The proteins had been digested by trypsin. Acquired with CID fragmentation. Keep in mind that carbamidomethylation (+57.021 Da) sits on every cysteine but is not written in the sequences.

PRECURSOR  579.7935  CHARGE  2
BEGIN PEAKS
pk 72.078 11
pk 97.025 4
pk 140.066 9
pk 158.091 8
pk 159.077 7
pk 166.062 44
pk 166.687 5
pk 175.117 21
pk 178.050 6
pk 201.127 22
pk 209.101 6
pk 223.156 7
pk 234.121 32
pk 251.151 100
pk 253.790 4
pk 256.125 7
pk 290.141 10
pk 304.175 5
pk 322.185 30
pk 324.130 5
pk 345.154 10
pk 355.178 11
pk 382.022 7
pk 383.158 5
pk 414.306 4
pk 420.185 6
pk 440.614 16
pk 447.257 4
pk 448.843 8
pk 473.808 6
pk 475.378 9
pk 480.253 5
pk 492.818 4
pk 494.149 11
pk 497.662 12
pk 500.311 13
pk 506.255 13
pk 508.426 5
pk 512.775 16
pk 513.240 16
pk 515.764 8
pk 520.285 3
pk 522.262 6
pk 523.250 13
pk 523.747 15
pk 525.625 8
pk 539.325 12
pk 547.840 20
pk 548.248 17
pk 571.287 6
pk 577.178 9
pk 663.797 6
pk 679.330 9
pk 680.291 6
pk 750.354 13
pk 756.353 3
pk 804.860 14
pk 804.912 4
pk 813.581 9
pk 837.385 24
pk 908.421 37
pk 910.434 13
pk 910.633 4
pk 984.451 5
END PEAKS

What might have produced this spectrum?
IHASAGGGAFDR
Est. probability: 90%

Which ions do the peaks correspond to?
b2	251.151
y10	908.421
b3	322.185
y9	837.385
y1	175.117
y5-17	548.248
y11^2 M+1	523.747
y8	750.354
y11^2	523.250
y2	290.141
y1-17	158.091
a2	223.156
y3-17	420.185
b3-18	304.175
b11	984.451
b5	480.253

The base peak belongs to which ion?
It is b2 at m/z 251.151: the first 2 residues (IH), charge 1+.

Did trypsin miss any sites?
No, none.

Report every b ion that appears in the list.
b2, b3, b5 and b11.